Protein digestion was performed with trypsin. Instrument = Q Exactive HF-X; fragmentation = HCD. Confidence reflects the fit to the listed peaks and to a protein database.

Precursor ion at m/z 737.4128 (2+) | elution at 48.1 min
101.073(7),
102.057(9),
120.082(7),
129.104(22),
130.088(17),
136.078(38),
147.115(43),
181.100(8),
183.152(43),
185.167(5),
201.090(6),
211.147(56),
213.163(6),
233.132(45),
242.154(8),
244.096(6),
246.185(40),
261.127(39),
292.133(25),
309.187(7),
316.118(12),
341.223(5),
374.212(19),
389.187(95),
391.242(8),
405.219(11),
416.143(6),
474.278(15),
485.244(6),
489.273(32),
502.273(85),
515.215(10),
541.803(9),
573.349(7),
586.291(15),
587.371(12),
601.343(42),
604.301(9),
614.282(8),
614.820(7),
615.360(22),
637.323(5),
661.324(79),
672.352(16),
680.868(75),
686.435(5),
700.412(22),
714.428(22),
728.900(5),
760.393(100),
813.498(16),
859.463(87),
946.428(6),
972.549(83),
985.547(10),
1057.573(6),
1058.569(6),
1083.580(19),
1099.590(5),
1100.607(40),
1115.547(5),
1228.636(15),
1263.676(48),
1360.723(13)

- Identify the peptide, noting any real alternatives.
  {"IPYQLVVGDNEVK": "99%"}

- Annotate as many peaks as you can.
  760.393: y7
389.187: PYQ internal
859.463: y8
502.273: b4
972.549: y9
661.324: y6
680.868: y12^2
211.147: b2
1263.676: y11
233.132: PY-CO internal
183.152: a2
147.115: y1
601.343: PYQLV internal
246.185: y2
1100.607: y10
261.127: PY internal
136.078: immonium Y
489.273: y4
292.133: YQ internal
615.360: b5
129.104: y1-H2O
714.428: b6
700.412: PYQLVV internal
374.212: b3
1083.580: y10-NH3
130.088: y1-NH3
672.352: y12-NH3^2
813.498: b7
1228.636: b11
474.278: a4
586.291: y5-H2O
1360.723: y12
405.219: YQL internal
985.547: b9
604.301: y5
102.057: immonium E
541.803: y10-H2O^2
242.154: QL internal
101.073: immonium Q
244.096: NE internal
213.163: LV internal
416.143: GDNE internal
485.244: b4-NH3
341.223: QLV internal
728.900: p-NH3^2
1099.590: b10
185.167: LV-CO internal
686.435: a6

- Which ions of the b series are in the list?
  b2, b3, b4, b5, b6, b7, b9, b10 and b11.